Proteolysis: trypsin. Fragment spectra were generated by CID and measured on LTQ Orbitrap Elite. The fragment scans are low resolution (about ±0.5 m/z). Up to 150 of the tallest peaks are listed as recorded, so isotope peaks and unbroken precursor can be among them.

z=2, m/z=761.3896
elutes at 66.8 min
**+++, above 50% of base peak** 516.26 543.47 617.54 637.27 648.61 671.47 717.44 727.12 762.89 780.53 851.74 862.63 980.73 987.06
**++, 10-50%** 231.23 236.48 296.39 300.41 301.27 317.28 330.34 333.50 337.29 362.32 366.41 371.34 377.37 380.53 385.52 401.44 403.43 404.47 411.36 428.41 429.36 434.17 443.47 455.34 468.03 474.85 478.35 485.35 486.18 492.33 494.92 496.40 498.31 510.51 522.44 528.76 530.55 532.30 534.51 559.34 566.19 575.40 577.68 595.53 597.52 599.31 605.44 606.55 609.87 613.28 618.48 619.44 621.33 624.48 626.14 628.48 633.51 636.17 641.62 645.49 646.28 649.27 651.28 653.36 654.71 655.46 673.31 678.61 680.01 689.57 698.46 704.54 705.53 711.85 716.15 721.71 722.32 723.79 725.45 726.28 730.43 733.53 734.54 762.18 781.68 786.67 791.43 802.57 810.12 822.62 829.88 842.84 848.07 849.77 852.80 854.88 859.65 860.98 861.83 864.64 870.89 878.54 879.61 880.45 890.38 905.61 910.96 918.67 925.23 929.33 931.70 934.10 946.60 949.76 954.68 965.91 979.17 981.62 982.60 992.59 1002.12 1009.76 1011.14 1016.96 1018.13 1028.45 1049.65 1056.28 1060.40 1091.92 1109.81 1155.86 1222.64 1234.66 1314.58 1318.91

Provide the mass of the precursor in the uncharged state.
Computed: 1520.765 Da. Method: (m/z − 1.00728) × 2.

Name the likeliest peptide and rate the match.
LADLEEAYSELLR
How sure: very high, 99%
Other possibilities: none in contention

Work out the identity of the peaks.
y7 (851.74), y8 (980.73), y6 (780.53), y5 (617.54), b6 (671.47), y9 (1109.81), y7 M+1 (852.80), y4 (530.55), y10 (1222.64), y3 (401.44), b9 (992.59), y6 M+1 (781.68), b3 (300.41), b8 (905.61), y8 M+1 (981.62)

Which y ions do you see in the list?
y3, y4, y5, y6, y7, y8, y9 and y10.

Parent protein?
Karst, isoform E (kst, A8JNJ6), residues 631 to 643.